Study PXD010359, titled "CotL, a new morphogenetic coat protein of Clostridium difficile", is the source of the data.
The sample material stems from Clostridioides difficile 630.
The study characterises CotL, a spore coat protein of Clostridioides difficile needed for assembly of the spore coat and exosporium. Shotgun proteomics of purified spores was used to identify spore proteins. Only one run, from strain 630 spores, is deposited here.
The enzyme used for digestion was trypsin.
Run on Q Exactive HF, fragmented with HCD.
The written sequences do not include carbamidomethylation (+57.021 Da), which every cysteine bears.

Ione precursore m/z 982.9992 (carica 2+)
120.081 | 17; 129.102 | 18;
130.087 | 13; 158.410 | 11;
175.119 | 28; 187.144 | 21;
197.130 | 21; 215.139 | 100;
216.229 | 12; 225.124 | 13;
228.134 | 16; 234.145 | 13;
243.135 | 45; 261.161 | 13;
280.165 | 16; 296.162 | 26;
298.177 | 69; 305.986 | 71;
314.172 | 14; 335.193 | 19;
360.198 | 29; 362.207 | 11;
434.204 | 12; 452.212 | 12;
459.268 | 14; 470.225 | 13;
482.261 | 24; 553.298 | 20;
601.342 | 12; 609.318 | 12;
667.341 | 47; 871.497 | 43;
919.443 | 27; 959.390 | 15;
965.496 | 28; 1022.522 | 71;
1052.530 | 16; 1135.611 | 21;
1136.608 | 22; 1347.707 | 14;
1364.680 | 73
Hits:
1. EIASSIDNLGGQINAFTSK (tentative, 50%)
2. EIASSIDNLGGQLNAFTSK (tentative, 50%)
What each peak is, assuming the first: 120.081: imm(F); 129.102: y1-H2O; 130.087: y1-NH3; 215.139: a2; 225.124: b2-H2O; 228.134: int(NL); 234.145: y2; 243.135: b2; 296.162: b3-H2O; 314.172: b3; 335.193: y3; 434.204: int(NAFT); 470.225: b5-H2O; 482.261: y4; 553.298: y5; 667.341: y6; 965.496: y9; 1022.522: y10; 1135.611: y11; 1136.608: y11 isotope; 1364.680: y13